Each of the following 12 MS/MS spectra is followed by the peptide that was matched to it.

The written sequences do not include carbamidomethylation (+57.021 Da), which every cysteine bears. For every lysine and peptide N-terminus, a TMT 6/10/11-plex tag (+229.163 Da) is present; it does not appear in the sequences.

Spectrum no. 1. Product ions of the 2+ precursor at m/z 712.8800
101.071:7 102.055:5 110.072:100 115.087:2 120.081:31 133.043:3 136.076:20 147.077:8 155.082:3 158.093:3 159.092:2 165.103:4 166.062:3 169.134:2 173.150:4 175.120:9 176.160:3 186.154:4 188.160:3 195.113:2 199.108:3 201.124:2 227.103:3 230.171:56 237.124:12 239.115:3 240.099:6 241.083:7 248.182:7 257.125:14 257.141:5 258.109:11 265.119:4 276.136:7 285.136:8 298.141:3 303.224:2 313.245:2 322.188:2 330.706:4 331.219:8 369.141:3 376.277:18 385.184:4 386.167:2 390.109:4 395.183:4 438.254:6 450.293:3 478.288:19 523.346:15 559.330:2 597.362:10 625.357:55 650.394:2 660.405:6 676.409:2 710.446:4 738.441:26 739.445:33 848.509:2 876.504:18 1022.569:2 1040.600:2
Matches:
1. TFFIHFQQQ (confidence 99%)
PTMs: only the fixed ones
Formula: C66[13C]4H98N15[15N]O16
Theoretical neutral mass: 1423.7451 Da
Error: +0.2 ppm
Intensity explained: 62%
Backbone bonds with an ion: 7 of 8
Measured neutral mass: 1423.745 Da
Fragment annotation: y(1) +Q at 147.077, b(1) +T at 331.219, b(2) +F at 478.288, b(3) +F at 625.357, b(4) +I at 738.441, b(5)^2 +H at 438.254, b(6) +F at 1022.569, y(2)-H2O at 257.125, y(2)-NH3 at 258.109, y(3)-H2O at 385.184, y(3)-NH3 at 386.167, a(1) at 303.224, a(2) at 450.293, a(3) at 597.362, a(4) at 710.446, internal HF-CO at 257.141, internal FQ at 276.136, internal HF at 285.136, Q immonium at 101.071, H immonium at 110.072, F immonium at 120.081, intact tag at 230.171

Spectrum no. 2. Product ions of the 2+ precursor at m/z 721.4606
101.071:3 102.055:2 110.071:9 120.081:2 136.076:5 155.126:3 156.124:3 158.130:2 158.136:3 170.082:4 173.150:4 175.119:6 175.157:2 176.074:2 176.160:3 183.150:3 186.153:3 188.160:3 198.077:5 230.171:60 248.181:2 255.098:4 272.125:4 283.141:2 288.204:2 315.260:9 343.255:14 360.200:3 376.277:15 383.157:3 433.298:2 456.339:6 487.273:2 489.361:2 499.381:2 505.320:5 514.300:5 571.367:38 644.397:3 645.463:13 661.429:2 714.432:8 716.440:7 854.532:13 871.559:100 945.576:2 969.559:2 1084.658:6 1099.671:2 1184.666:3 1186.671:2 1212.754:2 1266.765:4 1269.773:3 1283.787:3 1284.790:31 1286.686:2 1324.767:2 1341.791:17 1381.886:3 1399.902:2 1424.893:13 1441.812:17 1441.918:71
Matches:
1. LLDPIREK (confidence 99%)
PTMs: only the fixed ones
Formula: C60[13C]8H118N14[15N]2O17
Theoretical neutral mass: 1440.9070 Da
Error: -0.2 ppm
Intensity explained: 59%
Backbone bonds with an ion: 5 of 7
Measured neutral mass: 1440.907 Da
Fragment annotation: y(1) +K at 376.277, y(2) +E at 505.320, y(5) +PIR at 871.559, y(7) +LD at 1099.671, b(1) +L at 343.255, b(2) +L at 456.339, b(3) +D at 571.367, y(3)-NH3 at 644.397, y(5)-NH3 at 854.532, y(6)-NH3 at 969.559, a(1) at 315.260, precursor at 1441.918, E immonium at 102.055, intact tag at 230.171

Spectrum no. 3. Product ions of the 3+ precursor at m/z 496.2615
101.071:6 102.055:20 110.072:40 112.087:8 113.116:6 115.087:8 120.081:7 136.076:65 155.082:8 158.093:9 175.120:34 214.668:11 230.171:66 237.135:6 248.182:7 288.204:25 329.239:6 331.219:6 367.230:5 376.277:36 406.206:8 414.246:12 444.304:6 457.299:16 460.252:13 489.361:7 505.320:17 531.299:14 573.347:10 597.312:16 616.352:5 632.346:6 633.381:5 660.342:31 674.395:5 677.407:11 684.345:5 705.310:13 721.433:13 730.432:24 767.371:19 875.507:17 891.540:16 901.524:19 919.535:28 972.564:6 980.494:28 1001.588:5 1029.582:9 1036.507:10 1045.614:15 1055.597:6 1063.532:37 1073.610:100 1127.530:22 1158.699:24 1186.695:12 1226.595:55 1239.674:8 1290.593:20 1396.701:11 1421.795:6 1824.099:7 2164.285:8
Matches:
1. TLETESHGLDR (confidence 90%)
PTMs: only the fixed ones
Formula: C59[13C]4H104N17[15N]O23
Theoretical neutral mass: 1485.7626 Da
Error: +0.0 ppm
Intensity explained: 22%
Backbone bonds with an ion: 8 of 10
Measured neutral mass: 1485.763 Da
Fragment annotation: y(1) +R at 175.120, y(4) +GLD at 460.252, y(5) +H at 597.312, y(6) +S at 684.345, b(1) +T at 331.219, b(2) +L at 444.304, b(3) +E at 573.347, b(4) +T at 674.395, y(1)-NH3 at 158.093, E immonium at 102.055, H immonium at 110.072, R-NH3 immonium at 112.087, intact tag at 230.171

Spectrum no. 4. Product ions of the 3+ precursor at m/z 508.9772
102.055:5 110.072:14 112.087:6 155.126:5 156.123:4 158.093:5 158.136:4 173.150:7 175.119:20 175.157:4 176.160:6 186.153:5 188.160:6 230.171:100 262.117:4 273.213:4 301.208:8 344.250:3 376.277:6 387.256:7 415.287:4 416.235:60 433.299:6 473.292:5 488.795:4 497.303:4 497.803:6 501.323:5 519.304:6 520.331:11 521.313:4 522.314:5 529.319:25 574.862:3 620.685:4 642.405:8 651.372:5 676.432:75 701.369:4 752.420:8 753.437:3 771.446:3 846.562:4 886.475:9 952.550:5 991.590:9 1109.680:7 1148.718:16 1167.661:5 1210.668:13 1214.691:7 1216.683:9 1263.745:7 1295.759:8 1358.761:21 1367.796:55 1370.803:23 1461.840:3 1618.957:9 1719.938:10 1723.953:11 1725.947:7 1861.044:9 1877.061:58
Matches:
1. WKTMSGK (confidence 90%)
PTMs: only the fixed ones
Formula: C61[13C]12H120N13[15N]3O16S
Theoretical neutral mass: 1523.9103 Da
Error: -0.3 ppm
Intensity explained: 20%
Backbone bonds with an ion: 6 of 6
Measured neutral mass: 1523.910 Da
Fragment annotation: y(1) +K at 376.277, y(2) +G at 433.299, y(3) +S at 520.331, y(4) +M at 651.372, y(5) +T at 752.420, y(6) +K at 1109.680, b(2)^2 +WK at 387.256, y(2)-H2O at 415.287, a(3) at 846.562, intact tag at 230.171

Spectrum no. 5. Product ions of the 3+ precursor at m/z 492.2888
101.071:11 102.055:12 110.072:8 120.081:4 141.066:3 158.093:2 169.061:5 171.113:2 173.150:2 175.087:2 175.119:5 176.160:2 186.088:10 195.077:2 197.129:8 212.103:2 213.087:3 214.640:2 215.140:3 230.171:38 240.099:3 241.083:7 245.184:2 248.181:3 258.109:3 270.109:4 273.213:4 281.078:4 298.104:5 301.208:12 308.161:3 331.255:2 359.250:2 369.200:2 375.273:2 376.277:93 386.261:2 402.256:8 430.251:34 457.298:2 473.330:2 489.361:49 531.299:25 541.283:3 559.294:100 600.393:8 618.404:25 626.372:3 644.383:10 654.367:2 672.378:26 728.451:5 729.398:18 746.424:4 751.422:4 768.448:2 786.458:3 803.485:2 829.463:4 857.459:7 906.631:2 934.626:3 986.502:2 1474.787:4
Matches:
1. AEELGQELK (confidence 99%)
PTMs: only the fixed ones
Formula: C59[13C]8H113N13[15N]2O21
Theoretical neutral mass: 1473.8445 Da
Error: +0.1 ppm
Intensity explained: 83%
Backbone bonds with an ion: 8 of 8
Measured neutral mass: 1473.845 Da
Fragment annotation: y(1) +K at 376.277, y(2) +L at 489.361, y(2)^2 at 245.184, y(3) +E at 618.404, y(5) +GQ at 803.485, b(1) +A at 301.208, b(2) +E at 430.251, b(3) +E at 559.294, b(4) +L at 672.378, b(5) +G at 729.398, b(6) +Q at 857.459, b(7) +E at 986.502, y(1)-NH3 at 359.250, y(3)-H2O at 600.393, y(4)-H2O at 728.451, y(5)-NH3 at 786.458, b(3)-H2O at 541.283, b(4)-H2O at 654.367, a(1) at 273.213, a(2) at 402.256, a(3) at 531.299, a(4) at 644.383, a(6) at 829.463, internal GQ-CO at 158.093, internal LG at 171.113, internal GQ at 186.088, internal QE-H2O at 240.099, internal QE at 258.109, Q immonium at 101.071, E immonium at 102.055, intact tag at 230.171

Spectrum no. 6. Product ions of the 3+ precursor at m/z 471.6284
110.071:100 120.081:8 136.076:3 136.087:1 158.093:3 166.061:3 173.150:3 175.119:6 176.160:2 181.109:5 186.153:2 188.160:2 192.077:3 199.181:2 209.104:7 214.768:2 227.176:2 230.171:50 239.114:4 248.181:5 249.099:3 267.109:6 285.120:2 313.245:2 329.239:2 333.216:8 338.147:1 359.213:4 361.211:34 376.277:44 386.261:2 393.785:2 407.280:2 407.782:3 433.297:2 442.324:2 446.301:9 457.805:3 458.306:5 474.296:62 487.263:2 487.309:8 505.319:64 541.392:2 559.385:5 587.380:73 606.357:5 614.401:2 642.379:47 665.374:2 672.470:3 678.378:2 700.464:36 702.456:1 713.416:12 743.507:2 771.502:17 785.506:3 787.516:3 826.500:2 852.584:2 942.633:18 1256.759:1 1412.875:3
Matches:
1. MILLAHEK (confidence 99%)
PTMs: only the fixed ones
Formula: C59[13C]8H115N13[15N]2O15S
Theoretical neutral mass: 1411.8627 Da
Error: +0.5 ppm
Intensity explained: 84%
Backbone bonds with an ion: 7 of 7
Measured neutral mass: 1411.863 Da
Fragment annotation: y(1) +K at 376.277, y(2) +E at 505.319, y(3) +H at 642.379, y(4) +A at 713.416, y(5) +L at 826.500, b(1) +M at 361.211, b(2) +I at 474.296, b(3) +L at 587.380, b(4) +L at 700.464, b(5) +A at 771.502, y(2)-H2O at 487.309, a(1) at 333.216, a(2) at 446.301, a(3) at 559.385, a(4) at 672.470, a(5) at 743.507, precursor at 1412.875, internal AH-CO at 181.109, internal IL-CO at 199.181, internal AH at 209.104, internal IL at 227.176, internal HE-CO at 239.114, internal HE-H2O at 249.099, internal HE at 267.109, internal AHE at 338.147, H immonium at 110.071, intact tag at 230.171

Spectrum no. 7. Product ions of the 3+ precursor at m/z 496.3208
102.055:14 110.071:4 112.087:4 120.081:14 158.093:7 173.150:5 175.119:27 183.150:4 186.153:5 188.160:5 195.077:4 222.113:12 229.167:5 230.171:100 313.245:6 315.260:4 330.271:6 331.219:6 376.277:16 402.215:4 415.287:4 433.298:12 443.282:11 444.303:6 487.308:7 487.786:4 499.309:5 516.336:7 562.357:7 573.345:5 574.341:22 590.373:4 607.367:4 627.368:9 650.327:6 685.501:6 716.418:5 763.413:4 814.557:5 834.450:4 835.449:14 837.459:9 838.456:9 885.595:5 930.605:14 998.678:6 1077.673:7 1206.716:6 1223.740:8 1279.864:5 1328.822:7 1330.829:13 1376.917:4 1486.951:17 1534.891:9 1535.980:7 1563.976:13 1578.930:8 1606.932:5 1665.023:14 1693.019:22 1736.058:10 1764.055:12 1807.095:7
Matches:
1. KVQALLNSR (confidence 90%)
PTMs: only the fixed ones
Formula: C60[13C]8H121N17[15N]2O17
Theoretical neutral mass: 1485.9397 Da
Error: +0.6 ppm
Intensity explained: 28%
Backbone bonds with an ion: 4 of 8
Measured neutral mass: 1485.941 Da
Fragment annotation: y(1) +R at 175.119, b(3) +KVQ at 814.557, b(4) +A at 885.595, b(5) +L at 998.678, y(1)-NH3 at 158.093, precursor at 1486.951, R-NH3 immonium at 112.087, intact tag at 230.171

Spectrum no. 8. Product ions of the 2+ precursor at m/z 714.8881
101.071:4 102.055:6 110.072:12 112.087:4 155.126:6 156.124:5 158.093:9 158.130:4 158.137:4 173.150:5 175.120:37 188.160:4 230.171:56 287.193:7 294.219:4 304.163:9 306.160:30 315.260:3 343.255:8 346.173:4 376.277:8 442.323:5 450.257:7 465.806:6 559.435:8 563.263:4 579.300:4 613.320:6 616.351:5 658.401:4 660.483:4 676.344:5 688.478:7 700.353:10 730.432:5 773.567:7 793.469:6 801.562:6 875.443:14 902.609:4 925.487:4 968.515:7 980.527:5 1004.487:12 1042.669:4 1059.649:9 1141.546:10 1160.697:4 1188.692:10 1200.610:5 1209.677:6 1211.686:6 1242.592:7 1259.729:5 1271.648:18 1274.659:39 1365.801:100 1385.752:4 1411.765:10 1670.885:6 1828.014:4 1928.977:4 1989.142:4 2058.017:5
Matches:
1. GYYSPGIVSTR (confidence 90%)
PTMs: only the fixed ones
Formula: C62[13C]4H102N15[15N]O19
Theoretical neutral mass: 1427.7612 Da
Error: +0.3 ppm
Intensity explained: 22%
Backbone bonds with an ion: 5 of 10
Measured neutral mass: 1427.762 Da
Fragment annotation: y(1) +R at 175.120, b(1) +G at 287.193, b(2) +Y at 450.257, b(3) +Y at 613.320, b(4) +S at 700.353, y(1)-NH3 at 158.093, y(3)-NH3 at 346.173, R-NH3 immonium at 112.087, intact tag at 230.171

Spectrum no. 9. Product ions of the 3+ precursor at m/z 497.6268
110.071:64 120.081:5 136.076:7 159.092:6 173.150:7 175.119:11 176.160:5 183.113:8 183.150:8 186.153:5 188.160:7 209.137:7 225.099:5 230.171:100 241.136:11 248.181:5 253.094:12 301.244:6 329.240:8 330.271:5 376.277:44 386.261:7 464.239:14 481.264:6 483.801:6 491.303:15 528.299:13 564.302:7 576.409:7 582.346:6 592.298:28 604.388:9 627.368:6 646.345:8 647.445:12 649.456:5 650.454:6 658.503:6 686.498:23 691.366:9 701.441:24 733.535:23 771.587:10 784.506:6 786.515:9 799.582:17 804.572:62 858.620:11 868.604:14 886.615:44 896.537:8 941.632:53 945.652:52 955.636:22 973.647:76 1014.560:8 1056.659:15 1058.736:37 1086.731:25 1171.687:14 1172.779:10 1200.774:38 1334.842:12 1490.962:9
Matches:
1. SM(ox)QVVPLDK (confidence 90%)
PTMs: oxidation on M2
Formula: C60[13C]8H117N13[15N]2O19S
Theoretical neutral mass: 1489.8580 Da
Error: +0.4 ppm
Intensity explained: 24%
Backbone bonds with an ion: 7 of 8
Measured neutral mass: 1489.859 Da
Fragment annotation: y(1) +K at 376.277, y(2) +D at 491.303, y(3) +L at 604.388, y(4) +P at 701.441, b(2) +SM(ox) at 464.239, b(3) +Q at 592.298, b(4) +V at 691.366, b(3)-CH4SO at 528.299, b(4)-CH4SO at 627.368, a(3) at 564.302, intact tag at 230.171

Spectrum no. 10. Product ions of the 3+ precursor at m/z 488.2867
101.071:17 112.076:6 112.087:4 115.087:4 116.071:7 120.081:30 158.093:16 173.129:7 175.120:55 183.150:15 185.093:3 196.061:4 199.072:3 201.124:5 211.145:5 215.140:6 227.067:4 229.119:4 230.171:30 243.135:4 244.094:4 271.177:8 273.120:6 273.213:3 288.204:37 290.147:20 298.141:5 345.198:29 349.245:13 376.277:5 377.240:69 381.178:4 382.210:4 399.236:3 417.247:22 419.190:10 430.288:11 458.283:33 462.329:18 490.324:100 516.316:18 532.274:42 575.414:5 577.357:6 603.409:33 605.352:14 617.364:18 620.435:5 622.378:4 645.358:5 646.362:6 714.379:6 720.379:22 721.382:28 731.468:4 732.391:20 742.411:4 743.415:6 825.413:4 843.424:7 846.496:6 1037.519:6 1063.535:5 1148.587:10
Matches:
1. FLLQDTVELR (confidence 99%)
PTMs: only the fixed ones
Formula: C64[13C]4H112N15[15N]O19
Theoretical neutral mass: 1461.8394 Da
Error: -0.8 ppm
Intensity explained: 62%
Backbone bonds with an ion: 9 of 9
Measured neutral mass: 1461.838 Da
Fragment annotation: y(1) +R at 175.120, y(2) +L at 288.204, y(3) +E at 417.247, y(4) +V at 516.316, y(5) +T at 617.364, y(6) +D at 732.391, b(1) +F at 377.240, b(2) +L at 490.324, b(3) +L at 603.409, b(4) +Q at 731.468, b(5) +D at 846.496, y(1)-NH3 at 158.093, y(2)-NH3 at 271.177, y(3)-H2O at 399.236, y(6)-H2O at 714.379, y(7)-NH3 at 843.424, a(1) at 349.245, a(2) at 462.329, a(3) at 575.414, internal TV-CO at 173.129, internal TV at 201.124, internal EL-CO at 215.140, internal VE at 229.119, internal EL at 243.135, internal QD at 244.094, Q immonium at 101.071, R-NH3 immonium at 112.087, F immonium at 120.081, intact tag at 230.171

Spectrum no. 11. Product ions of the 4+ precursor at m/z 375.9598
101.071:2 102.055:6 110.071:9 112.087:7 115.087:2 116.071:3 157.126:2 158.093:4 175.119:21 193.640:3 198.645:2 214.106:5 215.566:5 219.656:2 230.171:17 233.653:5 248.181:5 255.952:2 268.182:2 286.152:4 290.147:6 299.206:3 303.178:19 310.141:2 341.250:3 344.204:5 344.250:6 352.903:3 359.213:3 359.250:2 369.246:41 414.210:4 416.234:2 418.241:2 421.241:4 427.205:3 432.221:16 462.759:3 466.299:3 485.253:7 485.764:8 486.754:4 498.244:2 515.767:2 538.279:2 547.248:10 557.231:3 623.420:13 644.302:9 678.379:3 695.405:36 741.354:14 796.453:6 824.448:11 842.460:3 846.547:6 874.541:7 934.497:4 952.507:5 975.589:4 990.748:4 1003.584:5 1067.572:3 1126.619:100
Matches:
1. EGTKEAHDR (confidence 90%)
PTMs: only the fixed ones
Formula: C57[13C]8H107N17[15N]2O21
Theoretical neutral mass: 1499.8098 Da
Error: +0.2 ppm
Intensity explained: 21%
Backbone bonds with an ion: 7 of 8
Measured neutral mass: 1499.810 Da
Fragment annotation: y(1) +R at 175.119, y(2) +D at 290.147, y(3) +H at 427.205, y(3)^2 at 214.106, y(4) +A at 498.244, b(1) +E at 359.213, b(2) +G at 416.234, b(4) +TK at 874.541, b(5) +E at 1003.584, y(1)-NH3 at 158.093, y(7)-H2O at 1067.572, a(4) at 846.547, a(5) at 975.589, E immonium at 102.055, H immonium at 110.071, R-NH3 immonium at 112.087, intact tag at 230.171

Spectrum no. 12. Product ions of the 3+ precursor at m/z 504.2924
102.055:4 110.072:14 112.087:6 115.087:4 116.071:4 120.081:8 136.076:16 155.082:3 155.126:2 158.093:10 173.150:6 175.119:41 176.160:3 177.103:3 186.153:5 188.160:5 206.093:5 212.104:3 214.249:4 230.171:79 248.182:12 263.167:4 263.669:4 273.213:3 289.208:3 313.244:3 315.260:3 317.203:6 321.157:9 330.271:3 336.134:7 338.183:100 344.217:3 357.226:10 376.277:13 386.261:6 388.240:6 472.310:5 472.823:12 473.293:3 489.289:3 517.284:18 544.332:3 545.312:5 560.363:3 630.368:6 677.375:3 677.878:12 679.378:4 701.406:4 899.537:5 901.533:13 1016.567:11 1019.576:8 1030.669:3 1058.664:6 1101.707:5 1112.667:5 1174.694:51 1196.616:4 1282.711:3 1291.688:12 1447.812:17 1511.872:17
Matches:
1. SAEIAKDYR (confidence 99%)
PTMs: only the fixed ones
Formula: C61[13C]8H113N15[15N]2O20
Theoretical neutral mass: 1509.8557 Da
Error: -0.2 ppm
Intensity explained: 49%
Backbone bonds with an ion: 8 of 8
Measured neutral mass: 1509.855 Da
Fragment annotation: y(1) +R at 175.119, y(2) +Y at 338.183, b(1) +S at 317.203, b(2) +A at 388.240, b(3) +E at 517.284, b(4) +I at 630.368, b(5) +A at 701.406, b(6) +K at 1058.664, y(1)-NH3 at 158.093, y(2)-NH3 at 321.157, a(1) at 289.208, a(3) at 489.289, a(6) at 1030.669, internal AKD at 544.332, E immonium at 102.055, R-NH3 immonium at 112.087, Y immonium at 136.076, intact tag at 230.171

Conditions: Derived from Homo sapiens. Protein cleavage by trypsin. Recorded on Q Exactive HF-X. Multiply charged fragments may be listed at their singly charged m/z, since the data were charge-deconvoluted.